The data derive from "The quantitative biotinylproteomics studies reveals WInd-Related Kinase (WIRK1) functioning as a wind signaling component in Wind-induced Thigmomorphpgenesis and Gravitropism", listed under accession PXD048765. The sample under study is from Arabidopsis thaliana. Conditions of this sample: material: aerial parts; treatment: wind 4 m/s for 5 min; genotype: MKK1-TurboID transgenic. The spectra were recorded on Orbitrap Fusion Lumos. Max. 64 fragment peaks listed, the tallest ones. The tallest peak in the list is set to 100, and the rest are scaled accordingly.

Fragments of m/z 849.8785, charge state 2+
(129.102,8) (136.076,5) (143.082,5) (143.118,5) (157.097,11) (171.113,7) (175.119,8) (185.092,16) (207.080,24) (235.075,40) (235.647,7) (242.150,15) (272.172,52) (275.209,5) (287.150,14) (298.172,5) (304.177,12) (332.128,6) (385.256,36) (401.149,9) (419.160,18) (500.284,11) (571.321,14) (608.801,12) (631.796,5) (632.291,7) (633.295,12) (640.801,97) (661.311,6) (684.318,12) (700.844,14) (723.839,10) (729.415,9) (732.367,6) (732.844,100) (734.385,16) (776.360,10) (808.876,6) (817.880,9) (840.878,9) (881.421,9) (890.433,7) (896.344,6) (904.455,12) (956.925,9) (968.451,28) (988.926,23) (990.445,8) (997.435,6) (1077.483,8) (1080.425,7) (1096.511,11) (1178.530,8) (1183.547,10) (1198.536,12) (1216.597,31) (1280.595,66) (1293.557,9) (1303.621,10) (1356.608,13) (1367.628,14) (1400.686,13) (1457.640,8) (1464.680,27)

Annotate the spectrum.
175.12 y1+ +R
272.17 y2+ +P
385.26 y3+ +I
500.28 y4+ +D
571.32 y5+ +A
734.39 y6+ +Y
881.42 y7+ +M(+15.99)
968.45 y8+ +S
1096.51 y9+ +Q
1183.55 y10+ +S
1280.60 y11+ +P
640.80 y11++
1367.63 y12+ +S
684.32 y12++
1464.68 y13+ +P
732.84 y13++
776.36 y14++ +S
235.08 b2+ +M(+15.99)S
332.13 b3+ +P
419.16 b4+ +S
904.46 y8-CH4SO+
1216.60 y11-CH4SO+
608.80 y11-CH4SO++
631.80 y11-H2O++
632.29 y11-NH3++
1303.62 y12-CH4SO+
1400.69 y13-CH4SO+
700.84 y13-CH4SO++
723.84 y13-H2O++
401.15 b4-H2O+
207.08 a2+
817.88 prec-CH4SO++
840.88 prec-H2O++
157.10 internal-SP-CO
185.09 internal-SP
136.08 Y immonium

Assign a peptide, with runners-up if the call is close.
M(+15.99)SPSPSQSM(+15.99)YADIPR
How sure: almost certain
Other possibilities: nothing close

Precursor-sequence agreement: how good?
By calculation the m/z is 849.8767, which means an error of +2.1 ppm.

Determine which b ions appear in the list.
b2, b3 and b4.

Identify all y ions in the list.
y1, y2, y3, y4, y5, y6, y7, y8, y9, y10, y11, y12, y13 and y14.